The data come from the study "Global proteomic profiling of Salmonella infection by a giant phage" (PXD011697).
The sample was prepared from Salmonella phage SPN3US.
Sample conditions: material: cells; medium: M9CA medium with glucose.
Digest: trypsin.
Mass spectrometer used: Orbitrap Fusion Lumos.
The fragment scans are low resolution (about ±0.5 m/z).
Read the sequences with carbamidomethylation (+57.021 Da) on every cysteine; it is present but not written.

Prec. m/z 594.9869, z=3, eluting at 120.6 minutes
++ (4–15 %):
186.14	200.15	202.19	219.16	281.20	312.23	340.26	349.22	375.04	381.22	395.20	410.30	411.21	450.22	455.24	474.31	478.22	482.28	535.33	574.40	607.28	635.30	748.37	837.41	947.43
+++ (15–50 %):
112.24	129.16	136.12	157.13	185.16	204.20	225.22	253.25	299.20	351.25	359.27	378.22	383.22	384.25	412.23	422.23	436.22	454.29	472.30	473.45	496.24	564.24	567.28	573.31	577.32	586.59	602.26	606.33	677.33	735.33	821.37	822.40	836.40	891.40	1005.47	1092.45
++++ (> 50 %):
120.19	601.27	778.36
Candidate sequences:
1) (+26)-LLSNFFAQTEALAFGK (good)
Modified residues: an acetaldehyde adduct on the N-terminus
Monoisotopic mass: 1781.9352 Da
Mass error: +2.0 ppm
Bond coverage: 13 of 15
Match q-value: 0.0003
Order not shown by the fragments: A7-Q8, G15-K16
Interpreted peaks: y2 204.20, y3 351.25, y4 422.23, y5 535.33, y6 606.33, y7 735.33, y8 836.40, y15²⁺ 822.40, b2 253.25, b3 340.26, b4 454.29, b5 601.27, b6 748.37, b8 947.43, b4-H2O 436.22, a2 225.22, a3 312.23, a5 573.31, imm F 120.19, b4 M+1 455.24, b5 M+1 602.26, y6 M+1 607.28, y8 M+1 837.41